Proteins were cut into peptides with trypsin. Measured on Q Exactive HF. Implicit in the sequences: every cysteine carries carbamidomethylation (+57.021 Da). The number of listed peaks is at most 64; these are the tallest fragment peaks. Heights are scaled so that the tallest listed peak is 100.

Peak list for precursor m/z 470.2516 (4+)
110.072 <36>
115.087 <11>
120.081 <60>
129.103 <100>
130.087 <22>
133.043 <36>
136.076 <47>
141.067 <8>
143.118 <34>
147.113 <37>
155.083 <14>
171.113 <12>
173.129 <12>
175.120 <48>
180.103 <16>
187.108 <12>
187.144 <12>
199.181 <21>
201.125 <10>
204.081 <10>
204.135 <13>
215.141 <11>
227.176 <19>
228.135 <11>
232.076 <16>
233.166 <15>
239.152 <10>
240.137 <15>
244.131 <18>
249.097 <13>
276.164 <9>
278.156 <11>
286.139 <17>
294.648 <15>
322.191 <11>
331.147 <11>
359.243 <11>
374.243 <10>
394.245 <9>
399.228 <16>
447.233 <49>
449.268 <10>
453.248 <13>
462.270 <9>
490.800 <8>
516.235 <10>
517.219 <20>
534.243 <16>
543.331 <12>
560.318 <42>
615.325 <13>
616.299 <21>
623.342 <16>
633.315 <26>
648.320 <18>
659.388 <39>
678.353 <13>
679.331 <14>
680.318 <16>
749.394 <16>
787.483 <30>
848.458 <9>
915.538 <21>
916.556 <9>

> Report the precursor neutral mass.
1876.977 Da. Working: subtract the proton mass 1.00728 from the m/z, then multiply by 4.

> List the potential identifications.
QHGPNVCAVQKVIGTNR
Match probability: 99%

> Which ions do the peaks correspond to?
[(175.12, "y1"), (447.23, "y4"), (560.32, "y5"), (659.39, "y6"), (787.48, "y7"), (394.25, "y7(2+)"), (915.54, "y8"), (543.33, "y10(2+)"), (623.34, "y11(2+)"), (534.24, "b5"), (633.32, "b6"), (449.27, "y8-H2O(2+)"), (249.10, "b2-NH3"), (516.24, "b5-H2O"), (517.22, "b5-NH3"), (331.15, "internal-VCA"), (110.07, "imm H"), (133.04, "imm C(cam)")]

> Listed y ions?
y1, y4, y5, y6, y7, y8, y10 and y11.

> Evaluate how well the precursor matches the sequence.
With a calculated m/z of 470.2495, the error comes to +4.4 ppm.

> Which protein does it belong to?
Transforming growth factor-beta-induced protein ig-h3 (TGFBI, Q15582), residues 43 to 59.

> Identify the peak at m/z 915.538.
m/z 915.538: y8, the last 8 residues (QKVIGTNR), charge 1+.